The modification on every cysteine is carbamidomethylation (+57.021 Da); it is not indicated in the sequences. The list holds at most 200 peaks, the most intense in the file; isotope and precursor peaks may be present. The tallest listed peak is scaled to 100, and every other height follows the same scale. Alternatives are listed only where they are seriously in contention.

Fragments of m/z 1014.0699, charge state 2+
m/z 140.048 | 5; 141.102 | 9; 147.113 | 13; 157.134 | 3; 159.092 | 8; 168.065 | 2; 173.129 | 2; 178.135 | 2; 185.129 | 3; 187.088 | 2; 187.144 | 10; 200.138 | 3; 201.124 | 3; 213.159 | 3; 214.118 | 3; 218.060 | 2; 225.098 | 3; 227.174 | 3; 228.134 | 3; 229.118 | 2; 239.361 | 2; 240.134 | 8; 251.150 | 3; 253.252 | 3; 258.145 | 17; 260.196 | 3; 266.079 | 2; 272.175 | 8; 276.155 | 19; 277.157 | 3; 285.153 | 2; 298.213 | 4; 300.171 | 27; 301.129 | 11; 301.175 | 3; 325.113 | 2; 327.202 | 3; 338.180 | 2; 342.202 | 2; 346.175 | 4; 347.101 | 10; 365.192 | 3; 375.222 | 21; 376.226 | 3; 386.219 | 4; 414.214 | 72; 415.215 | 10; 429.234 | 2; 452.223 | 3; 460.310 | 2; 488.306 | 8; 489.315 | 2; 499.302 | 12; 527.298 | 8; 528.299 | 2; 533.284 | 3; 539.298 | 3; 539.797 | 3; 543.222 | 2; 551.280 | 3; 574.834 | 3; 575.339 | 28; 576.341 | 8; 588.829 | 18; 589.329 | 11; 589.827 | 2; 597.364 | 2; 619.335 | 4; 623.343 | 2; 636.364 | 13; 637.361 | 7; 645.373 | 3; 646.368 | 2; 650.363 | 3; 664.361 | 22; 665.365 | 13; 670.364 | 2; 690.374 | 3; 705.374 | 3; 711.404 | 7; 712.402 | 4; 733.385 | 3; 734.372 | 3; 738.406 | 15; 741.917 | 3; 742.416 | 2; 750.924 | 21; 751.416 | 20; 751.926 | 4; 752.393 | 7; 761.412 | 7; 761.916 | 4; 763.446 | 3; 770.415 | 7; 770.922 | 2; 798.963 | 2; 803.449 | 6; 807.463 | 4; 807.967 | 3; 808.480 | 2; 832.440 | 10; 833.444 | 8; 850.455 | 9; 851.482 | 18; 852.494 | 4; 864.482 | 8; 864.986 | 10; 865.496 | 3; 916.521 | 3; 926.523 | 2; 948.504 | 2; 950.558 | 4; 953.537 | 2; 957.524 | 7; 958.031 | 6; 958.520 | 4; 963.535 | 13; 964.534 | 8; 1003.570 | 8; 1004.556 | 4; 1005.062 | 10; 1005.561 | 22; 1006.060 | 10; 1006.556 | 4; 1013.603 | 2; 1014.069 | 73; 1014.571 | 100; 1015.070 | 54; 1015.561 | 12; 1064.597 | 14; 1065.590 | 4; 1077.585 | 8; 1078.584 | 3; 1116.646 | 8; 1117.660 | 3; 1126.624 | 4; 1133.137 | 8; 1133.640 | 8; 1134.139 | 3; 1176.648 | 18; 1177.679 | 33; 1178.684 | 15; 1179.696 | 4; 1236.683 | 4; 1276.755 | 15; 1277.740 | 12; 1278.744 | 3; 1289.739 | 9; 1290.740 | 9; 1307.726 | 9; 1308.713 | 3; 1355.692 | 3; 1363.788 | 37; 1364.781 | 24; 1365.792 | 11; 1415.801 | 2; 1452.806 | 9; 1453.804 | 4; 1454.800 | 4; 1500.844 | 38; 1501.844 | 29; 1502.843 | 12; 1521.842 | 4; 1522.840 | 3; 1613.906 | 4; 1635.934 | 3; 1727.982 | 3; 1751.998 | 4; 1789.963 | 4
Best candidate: IWNIHSVLNVLYSLVEK
Estimated probability: 99%
Also possible: nothing close
Bonds covered: 16 of 16
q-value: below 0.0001
Observed mass: 2026.125 Da
Residues the ladder does not order: none
Ion assignments:
1014.571	p^2 isotope
1014.069	p^2
414.214	b3
1015.070	p^2 2nd isotope
1500.844	y13
1363.788	y12
1177.679	y10
1501.844	y13 isotope
575.339	y5
300.171	b2
1364.781	y12 isotope
664.361	b5
1005.561	p-NH3^2
750.924	y13^2
375.222	y3
276.155	y2
588.829	b10^2
851.482	y7
1176.648	b10
258.145	y2-H2O
1178.684	y10 isotope
1276.755	y11
738.406	y6
1064.597	y9
147.113	y1
665.365	b5 isotope
636.364	b11-H2O^2
963.535	b8
499.302	a4
1502.843	y13 2nd isotope
589.329	b10^2 isotope
301.129	internal WN
1365.792	y12 2nd isotope
864.986	y15^2 isotope
415.215	b3 isotope
1005.062	p-H2O^2
832.440	b7-H2O
1006.060	p-NH3^2 isotope
850.455	b7
1289.739	b11
1452.806	b12
1290.740	b11 isotope
576.341	y5 isotope
964.534	b8 isotope
488.306	y4
833.444	b7-H2O isotope
1077.585	b9
272.175	a2
527.298	b4
159.092	imm W
864.482	y15^2
957.524	y16^2
770.415	b13^2
761.412	b13-H2O^2
958.031	y16^2 isotope
1751.998	b15
386.219	a3
761.916	b13-H2O^2 isotope
1453.804	b12 isotope
1006.556	p-NH3^2 2nd isotope
950.558	y8
807.463	y14^2
1521.842	b13-H2O
1613.906	y14
1179.696	y10 2nd isotope
1454.800	b12 2nd isotope
1522.840	b13-H2O isotope
376.226	y3 isotope
741.917	y13-H2O^2
733.385	b6-H2O
201.124	internal SL
327.202	internal VLN
214.118	internal NV
1727.982	y15
228.134	internal NI
213.159	internal VL
225.098	internal HS
452.223	internal NIHS
301.175	b2 isotope
251.150	internal IH
365.192	internal NIH
807.967	y14^2 isotope
539.298	b9^2
1078.584	b9 isotope
645.373	b11^2
277.157	internal LY
734.372	b6-NH3
539.797	b9^2 isotope
200.138	internal NI-CO
589.827	b10^2 2nd isotope
338.180	internal IHS
798.963	y14-NH3^2
742.416	y13-H2O^2 isotope
342.202	internal LVE
948.504	y16-H2O^2
229.118	internal VE
770.922	b13^2 isotope
528.299	b4 isotope
173.129	internal SL-CO
429.234	internal SLVE

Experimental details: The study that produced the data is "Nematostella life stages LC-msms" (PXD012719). Material from Nematostella vectensis was analysed. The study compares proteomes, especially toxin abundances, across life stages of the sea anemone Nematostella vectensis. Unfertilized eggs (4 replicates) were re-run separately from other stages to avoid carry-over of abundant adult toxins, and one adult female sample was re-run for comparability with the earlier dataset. Digest: trypsin. How were the spectra acquired? On Q Exactive, using HCD.